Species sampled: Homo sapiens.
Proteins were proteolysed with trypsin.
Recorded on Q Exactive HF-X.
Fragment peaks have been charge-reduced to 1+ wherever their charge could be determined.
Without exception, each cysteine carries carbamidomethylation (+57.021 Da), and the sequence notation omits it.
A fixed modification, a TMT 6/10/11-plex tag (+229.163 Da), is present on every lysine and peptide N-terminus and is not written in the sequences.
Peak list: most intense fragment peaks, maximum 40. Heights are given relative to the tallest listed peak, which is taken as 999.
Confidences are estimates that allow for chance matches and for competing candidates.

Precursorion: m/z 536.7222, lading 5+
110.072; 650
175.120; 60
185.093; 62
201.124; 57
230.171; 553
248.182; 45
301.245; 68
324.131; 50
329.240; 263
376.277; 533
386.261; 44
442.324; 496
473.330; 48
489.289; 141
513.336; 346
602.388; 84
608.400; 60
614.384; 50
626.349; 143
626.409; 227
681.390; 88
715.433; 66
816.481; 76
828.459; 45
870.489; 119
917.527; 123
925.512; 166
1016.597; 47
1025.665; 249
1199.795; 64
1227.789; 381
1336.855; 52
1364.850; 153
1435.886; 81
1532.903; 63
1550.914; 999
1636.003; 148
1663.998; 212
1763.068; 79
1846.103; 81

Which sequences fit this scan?
VIPSPFKHADIVTTTTHK
Match probability: 99%

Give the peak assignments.
ion	m/z
immonium H	110.07
internal PS	185.09
internal VT	201.12
tag ion	230.17
a(1)	301.25
internal HAD	324.13
b(1)	329.24
y(1)	376.28
b(2)	442.32
y(2)	513.34
internal PFK	602.39
b(4)-H2O	608.40
y(3)	614.38
b(4)	626.41
internal KHAD	681.39
y(4)	715.43
y(5)	816.48
y(6)	917.53
internal PFKHAD	925.51
y(7)	1016.60
a(7)	1199.80
b(7)	1227.79
a(8)	1336.86
b(8)	1364.85
b(9)	1435.89
b(10)-H2O	1532.90
b(10)	1550.91
a(11)	1636.00
b(11)	1664.00
b(12)	1763.07
b(13)-H2O	1846.10